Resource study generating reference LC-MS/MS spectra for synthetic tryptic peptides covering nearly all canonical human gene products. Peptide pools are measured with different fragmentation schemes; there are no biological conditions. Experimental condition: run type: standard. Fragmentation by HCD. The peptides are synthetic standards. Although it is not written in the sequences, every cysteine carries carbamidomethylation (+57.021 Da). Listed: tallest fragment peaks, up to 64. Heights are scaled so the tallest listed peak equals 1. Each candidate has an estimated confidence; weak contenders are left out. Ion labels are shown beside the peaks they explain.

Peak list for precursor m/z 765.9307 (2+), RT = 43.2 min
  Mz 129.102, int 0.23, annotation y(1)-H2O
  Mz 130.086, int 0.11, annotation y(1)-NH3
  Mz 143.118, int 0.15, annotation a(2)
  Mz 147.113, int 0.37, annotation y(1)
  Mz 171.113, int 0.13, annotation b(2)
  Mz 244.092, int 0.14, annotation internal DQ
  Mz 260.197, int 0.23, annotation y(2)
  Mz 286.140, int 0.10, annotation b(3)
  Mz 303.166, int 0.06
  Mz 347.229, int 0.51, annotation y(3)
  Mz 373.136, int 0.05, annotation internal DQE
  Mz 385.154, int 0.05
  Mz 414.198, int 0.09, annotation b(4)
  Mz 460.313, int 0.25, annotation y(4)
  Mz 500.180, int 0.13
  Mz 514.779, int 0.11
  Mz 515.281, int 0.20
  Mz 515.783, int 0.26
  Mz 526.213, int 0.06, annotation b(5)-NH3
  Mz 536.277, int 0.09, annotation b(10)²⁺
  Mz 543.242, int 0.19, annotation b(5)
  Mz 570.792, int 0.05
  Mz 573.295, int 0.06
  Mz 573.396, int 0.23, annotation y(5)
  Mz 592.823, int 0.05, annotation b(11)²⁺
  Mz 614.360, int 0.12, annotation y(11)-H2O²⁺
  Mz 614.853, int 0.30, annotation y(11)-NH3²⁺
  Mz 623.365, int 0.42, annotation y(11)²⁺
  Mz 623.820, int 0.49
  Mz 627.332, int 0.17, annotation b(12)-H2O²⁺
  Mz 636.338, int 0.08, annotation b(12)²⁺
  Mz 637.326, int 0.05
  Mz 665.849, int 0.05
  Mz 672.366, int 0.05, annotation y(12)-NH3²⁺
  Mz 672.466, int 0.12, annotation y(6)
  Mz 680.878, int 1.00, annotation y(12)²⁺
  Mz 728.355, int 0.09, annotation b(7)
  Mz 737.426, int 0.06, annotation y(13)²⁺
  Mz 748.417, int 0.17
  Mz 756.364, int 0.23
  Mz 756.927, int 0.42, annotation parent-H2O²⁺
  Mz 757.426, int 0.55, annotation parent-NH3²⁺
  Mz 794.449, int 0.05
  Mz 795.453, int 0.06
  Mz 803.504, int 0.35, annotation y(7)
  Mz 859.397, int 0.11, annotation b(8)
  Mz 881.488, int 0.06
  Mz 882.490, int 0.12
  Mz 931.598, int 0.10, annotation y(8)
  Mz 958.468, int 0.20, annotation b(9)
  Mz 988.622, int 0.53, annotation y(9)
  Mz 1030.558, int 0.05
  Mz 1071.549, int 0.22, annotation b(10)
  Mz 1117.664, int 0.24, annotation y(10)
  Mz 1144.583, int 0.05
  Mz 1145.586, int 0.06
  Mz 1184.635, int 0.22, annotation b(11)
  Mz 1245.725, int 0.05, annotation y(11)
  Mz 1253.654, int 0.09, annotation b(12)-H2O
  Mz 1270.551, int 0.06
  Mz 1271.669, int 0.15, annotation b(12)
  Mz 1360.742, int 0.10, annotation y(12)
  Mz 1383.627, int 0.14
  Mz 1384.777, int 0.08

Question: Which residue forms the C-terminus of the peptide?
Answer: Lysine, K.

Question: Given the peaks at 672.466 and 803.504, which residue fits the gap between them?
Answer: They sit 131.038 apart, and that matches methionine (M) (residue mass 131.040).

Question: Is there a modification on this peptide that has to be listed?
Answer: None.

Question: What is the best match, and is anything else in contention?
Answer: GIDQEGKMVLLSLK, high